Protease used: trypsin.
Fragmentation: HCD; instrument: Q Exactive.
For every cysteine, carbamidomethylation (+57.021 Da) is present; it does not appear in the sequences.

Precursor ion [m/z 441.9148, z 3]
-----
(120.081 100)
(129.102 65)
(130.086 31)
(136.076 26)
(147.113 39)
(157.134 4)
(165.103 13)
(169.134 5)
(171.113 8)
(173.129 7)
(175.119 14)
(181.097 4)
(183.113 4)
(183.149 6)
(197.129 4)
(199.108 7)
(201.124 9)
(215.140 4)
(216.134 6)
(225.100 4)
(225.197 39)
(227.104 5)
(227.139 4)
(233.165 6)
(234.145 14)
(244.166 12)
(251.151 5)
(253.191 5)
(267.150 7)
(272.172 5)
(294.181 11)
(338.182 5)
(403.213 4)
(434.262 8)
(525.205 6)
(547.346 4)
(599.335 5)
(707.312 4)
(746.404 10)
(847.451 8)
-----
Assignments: y1-H2O = 129.10; y1-NH3 = 130.09; y1 = 147.11; y2-H2O = 216.13; a2 = 225.20; y2 = 234.15; b2 = 253.19; SHI internal = 338.18; y4 = 434.26; y5 = 547.35
Potential peptides:
- [Delta:H(2)C(2)]-LLDGQSHISLSK (about even)
Observed mass: 1322.723 Da